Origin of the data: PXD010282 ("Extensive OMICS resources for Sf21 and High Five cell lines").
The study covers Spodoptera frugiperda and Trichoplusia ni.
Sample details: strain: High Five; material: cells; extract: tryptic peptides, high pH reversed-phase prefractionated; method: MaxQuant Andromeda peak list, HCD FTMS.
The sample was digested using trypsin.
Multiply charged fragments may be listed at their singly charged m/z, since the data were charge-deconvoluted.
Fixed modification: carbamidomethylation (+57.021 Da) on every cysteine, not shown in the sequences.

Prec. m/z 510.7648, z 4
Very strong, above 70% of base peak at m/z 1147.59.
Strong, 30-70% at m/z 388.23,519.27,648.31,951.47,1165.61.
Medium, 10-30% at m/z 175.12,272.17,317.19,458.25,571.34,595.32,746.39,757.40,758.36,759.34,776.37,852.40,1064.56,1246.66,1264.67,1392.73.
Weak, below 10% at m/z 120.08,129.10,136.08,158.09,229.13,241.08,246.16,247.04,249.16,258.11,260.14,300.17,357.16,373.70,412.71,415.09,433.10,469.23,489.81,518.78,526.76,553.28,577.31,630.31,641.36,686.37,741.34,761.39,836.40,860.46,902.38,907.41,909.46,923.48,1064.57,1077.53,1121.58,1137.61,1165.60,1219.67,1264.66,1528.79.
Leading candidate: KLDTHPCVITVQEMAAAR (prob. 99%)
PTMs: only the fixed ones
Calculated monoisotopic mass: 2039.0292 Da
Precursor error: +0.4 ppm
Matched intensity: 72%
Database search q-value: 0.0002
Protein: Heat shock protein 75 kDa, mitochondrial (LOC113508241, A0A7E5X1F1)
Protein positions: 593-610
Precursor neutral mass: 2039.030 Da
Peaks accounted for: y1+ (175.12); y2+ (246.16); y3+ (317.19); y4+ (388.23); y5+ (519.27); y5++ (260.14); y6+ (648.31); y7+ (776.37); b5+ (595.32); b7+ (852.40); b8+ (951.47); b9+ (1064.56); b10+ (1165.61); b11+ (1264.67); b12+ (1392.73); b13++ (761.39); y1-NH3+ (158.09); y2-NH3+ (229.13); y3-NH3+ (300.17); y6-H2O+ (630.31); y7-H2O+ (758.36); y7-NH3+ (759.34); b5-H2O+ (577.31); b10-H2O+ (1147.59); b11-H2O+ (1246.66); a8+ (923.48); a10+ (1137.61); internal PCV (357.16)